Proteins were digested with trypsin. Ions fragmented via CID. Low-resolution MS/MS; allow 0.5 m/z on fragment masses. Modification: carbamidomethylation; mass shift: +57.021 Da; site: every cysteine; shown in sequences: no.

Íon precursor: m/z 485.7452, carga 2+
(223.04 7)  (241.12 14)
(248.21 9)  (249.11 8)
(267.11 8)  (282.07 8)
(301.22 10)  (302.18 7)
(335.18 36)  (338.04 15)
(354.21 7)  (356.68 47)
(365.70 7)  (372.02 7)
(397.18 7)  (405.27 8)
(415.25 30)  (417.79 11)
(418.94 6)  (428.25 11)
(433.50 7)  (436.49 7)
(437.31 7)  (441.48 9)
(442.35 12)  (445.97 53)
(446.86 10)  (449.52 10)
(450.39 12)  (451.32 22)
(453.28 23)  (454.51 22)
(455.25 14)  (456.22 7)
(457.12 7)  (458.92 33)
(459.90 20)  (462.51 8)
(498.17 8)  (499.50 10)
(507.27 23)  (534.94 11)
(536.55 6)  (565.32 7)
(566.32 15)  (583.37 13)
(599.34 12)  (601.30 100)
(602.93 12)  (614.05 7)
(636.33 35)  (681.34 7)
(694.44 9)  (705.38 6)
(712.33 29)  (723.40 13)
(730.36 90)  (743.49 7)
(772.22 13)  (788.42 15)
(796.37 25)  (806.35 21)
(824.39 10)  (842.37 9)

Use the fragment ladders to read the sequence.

The precursor ion (m/z 485.7452, charge 2+) has a neutral mass of 969.476 Da.

y ladder from the C-terminus, baseline water + proton = 19.018:
y2 248.21: +229.19 = a gap consistent with D + N, or K/Q + T
y3 335.18: +86.97 = S
y5 601.30: +266.12 = a gap consistent with E + H
y6 730.36: +129.06 = E
The gap from the last y ion to the whole peptide (MH+) is 240.12, which corresponds to a stretch of undetermined residues

b ladder, read from the N-terminal end, beginning with a proton (1.007):
b 241.12: +240.11 = a stretch of undetermined residues
b 507.27: +266.15 = a gap consistent with E + H
b 636.33: +129.06 = E
b 723.40: +87.07 = S
b 824.39: +100.99 = T
From: last b ion; to: whole peptide (MH+ - H2O); difference: 128.08 = K/Q

b 507.27 plus y 601.30 differs from the neutral mass plus two protons by 137.08 = H

Combined: {240.11}EHEST(K/Q). These steps give only the mass of each gap.

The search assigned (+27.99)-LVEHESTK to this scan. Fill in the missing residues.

Gap 240.11 -> (+27.99)-LV (240.147)
Total: 969.477 Da calculated, 969.476 Da from the precursor.

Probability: 0.85
Fragment assignments:
241.12 b2
248.21 y2
301.22 y5^2+
335.18 y3
356.68 y6-H2O^2+
365.70 y6^2+
415.25 y7^2+
507.27 b4
601.30 y5
636.33 b5
705.38 b6-H2O
712.33 y6-H2O
723.40 b6
730.36 y6
796.37 a7
806.35 b7-H2O
824.39 b7